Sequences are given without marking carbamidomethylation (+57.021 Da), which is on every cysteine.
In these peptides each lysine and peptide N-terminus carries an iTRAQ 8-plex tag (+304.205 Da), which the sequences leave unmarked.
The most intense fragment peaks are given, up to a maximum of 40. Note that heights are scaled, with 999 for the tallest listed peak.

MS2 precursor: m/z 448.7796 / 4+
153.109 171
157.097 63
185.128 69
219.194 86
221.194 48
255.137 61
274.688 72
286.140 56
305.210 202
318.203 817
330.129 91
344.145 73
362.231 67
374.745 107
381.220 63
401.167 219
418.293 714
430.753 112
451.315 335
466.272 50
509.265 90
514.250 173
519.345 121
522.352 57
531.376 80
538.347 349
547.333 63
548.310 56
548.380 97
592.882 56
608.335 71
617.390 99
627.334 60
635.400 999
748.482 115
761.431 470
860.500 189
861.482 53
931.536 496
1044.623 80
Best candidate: IIDDVAILPSK, 99%
Modified residues: only the fixed ones | Molecular formula: C68[13C]14H142N18[15N]2O23 | Protein match: 40S ribosomal protein S17 (PTTT1_LOCUS51607, A0A8J9X8E5) | Protein's organism: Phaeodactylum tricornutum
Ions assigned: 185.128 is internal AI; 286.140 is internal DVA; 305.210 is tag ion; 318.203 is y3^2; 330.129 is internal DDV; 344.145 is internal IDD; 374.745 is y4^2; 401.167 is internal DDVA; 418.293 is b1; 451.315 is y1; 531.376 is b2; 538.347 is y2; 617.390 is y3-H2O; 635.400 is y3; 748.482 is y4; 761.431 is b4; 860.500 is b5; 931.536 is b6; 1044.623 is b7

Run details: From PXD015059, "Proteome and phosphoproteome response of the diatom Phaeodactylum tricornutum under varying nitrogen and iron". The sample was taken from Phaeodactylum tricornutum. Sample details: material: cells. Protein cleavage by trypsin. MS instrument: LTQ Orbitrap Velos.